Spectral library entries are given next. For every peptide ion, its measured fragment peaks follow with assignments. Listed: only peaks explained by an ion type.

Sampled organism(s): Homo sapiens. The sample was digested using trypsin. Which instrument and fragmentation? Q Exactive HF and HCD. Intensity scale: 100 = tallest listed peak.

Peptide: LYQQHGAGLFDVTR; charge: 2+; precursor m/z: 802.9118
[120.081,5](Imm-F) [136.075,14](Imm-Y) [143.118,9](int(GL-CO)) [171.112,16](int(GL)) [175.119,16](y1) [249.160,23](a2) [257.124,14](int(QQ)) [276.165,6](y2) [277.154,13](b2) [292.129,5](int(YQ))
[375.233,31](y3) [405.211,20](b3) [490.262,9](y4) [536.779,25](y10(2+)) [591.802,10](y11-H2O(2+)) [592.300,14](y11-NH3(2+)) [637.329,14](y5) [642.335,19](a5) [655.834,16](y12-H2O(2+)) [656.327,41](b12-H2O(2+))
[664.836,11](y12(2+)) [665.335,12](b12(2+)) [670.329,21](b5) [727.351,6](b6) [746.372,19](y13(2+)) [794.397,24](parent-NH3(2+)) [798.381,10](b7) [807.436,30](y7) [878.467,17](y8) [935.494,100](y9)
[1072.554,67](y10) [1200.610,21](y11) [1230.571,12](b11) [1329.675,10](b12)
Estimated probability: 99%